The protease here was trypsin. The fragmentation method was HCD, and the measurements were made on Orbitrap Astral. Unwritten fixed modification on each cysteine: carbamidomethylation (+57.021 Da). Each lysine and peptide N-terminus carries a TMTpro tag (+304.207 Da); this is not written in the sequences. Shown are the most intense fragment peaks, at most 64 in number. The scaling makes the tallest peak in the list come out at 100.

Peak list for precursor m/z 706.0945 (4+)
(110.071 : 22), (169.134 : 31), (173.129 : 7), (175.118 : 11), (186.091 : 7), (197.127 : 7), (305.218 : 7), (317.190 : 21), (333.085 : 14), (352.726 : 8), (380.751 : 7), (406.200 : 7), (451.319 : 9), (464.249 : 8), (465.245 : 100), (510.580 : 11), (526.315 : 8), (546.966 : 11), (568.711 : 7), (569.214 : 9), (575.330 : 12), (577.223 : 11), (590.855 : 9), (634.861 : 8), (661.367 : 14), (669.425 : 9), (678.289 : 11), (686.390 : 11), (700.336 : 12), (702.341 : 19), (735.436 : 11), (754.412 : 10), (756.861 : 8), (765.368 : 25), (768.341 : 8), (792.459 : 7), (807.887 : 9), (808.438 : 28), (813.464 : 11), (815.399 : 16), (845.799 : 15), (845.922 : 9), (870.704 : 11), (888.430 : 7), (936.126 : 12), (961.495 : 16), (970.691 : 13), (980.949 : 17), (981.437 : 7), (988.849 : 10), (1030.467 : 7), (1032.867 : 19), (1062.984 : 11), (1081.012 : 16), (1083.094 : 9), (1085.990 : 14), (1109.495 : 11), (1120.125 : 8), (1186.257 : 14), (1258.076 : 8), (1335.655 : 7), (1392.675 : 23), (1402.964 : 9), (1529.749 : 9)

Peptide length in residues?
21 residues long.

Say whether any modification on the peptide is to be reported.
No, none.

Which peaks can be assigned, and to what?
465.245 = b1; 808.438 = y6; 765.368 = y12²⁺; 1392.675 = y11; 110.071 = H immonium; 980.949 = y16²⁺; 1081.012 = y18²⁺; 333.085 = int CGD; 661.367 = b3; 510.580 = y12³⁺; 175.118 = y1; 807.887 = b12²⁺; 1529.749 = y12; 756.861 = y12-NH3²⁺; 1335.655 = y10; 1030.467 = y17²⁺

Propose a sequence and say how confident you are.
CPVTVCGDVHGQFHDLMELFR
Chance of being right: 0.99
Next best: nothing close

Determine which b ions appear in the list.
b1, b3 and b12.

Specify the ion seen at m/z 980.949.
The peak at m/z 980.949 is y16²⁺: the last 16 residues (CGDVHGQFHDLMELFR), charge 2+.

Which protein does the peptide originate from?
Serine/threonine-protein phosphatase 2A catalytic subunit alpha isoform (PPP2CA, P67775), residues 50 to 70 (shared; other genes: 1).

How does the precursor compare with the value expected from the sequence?
Calculated m/z 706.0940 implies an error of +0.7 ppm.